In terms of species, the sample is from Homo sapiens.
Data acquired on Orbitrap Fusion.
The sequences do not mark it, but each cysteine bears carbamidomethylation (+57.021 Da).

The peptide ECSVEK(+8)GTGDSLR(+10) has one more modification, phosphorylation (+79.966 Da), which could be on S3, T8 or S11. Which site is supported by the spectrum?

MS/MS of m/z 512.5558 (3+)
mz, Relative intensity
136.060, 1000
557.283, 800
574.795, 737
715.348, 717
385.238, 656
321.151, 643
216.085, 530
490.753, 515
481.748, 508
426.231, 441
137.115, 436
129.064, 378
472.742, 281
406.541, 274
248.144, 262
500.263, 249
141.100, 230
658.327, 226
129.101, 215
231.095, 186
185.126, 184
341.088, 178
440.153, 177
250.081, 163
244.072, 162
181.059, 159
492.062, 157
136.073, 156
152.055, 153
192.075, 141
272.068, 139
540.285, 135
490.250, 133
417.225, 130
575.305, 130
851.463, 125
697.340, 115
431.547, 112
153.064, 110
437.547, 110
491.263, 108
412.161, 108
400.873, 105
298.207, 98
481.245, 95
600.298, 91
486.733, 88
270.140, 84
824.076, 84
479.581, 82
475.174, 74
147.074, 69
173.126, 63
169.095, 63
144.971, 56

y8^2+ at 426.231, y9^2+ at 490.753 and y7 at 715.348 will fit S3 but will not fit T8. Supporting ion data: y3 at 385.238, y5 at 557.283 and y7 at 715.348. Fit: S3, not S11. The modification is on S3: ECS(ph)VEK(+8)GTGDSLR(+10).

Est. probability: 0.99
Annotated peaks: y1 185.13; y5-H2O^2+ 270.14; b2-H2O 272.07; y2 298.21; y6-NH3^2+ 321.15; y3 385.24; y8-H2O^2+ 417.23; y8^2+ 426.23; y9-H2O^2+ 481.75; y9^2+ 490.75; y4 500.26; y10^2+ 540.29; y5 557.28; y11-H3PO4^2+ 574.80; y11-H3PO4^2+ isotope 575.31; y6 658.33; y7-H2O 697.34; y7 715.35; y8 851.46